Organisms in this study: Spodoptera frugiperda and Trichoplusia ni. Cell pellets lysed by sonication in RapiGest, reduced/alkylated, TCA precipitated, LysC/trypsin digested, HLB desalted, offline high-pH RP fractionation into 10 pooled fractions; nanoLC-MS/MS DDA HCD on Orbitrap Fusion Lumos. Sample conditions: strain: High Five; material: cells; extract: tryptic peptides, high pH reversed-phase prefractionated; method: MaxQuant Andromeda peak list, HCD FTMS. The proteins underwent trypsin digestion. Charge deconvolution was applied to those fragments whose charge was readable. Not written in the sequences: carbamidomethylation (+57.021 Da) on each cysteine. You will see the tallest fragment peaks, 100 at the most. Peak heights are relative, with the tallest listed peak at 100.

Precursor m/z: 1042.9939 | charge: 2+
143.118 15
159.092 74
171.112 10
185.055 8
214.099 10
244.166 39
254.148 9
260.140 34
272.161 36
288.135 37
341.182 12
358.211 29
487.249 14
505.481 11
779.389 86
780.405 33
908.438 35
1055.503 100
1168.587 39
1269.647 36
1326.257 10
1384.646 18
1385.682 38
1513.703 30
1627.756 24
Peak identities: no assignments
Assignment: unassigned
Precursor neutral mass: 2083.973 Da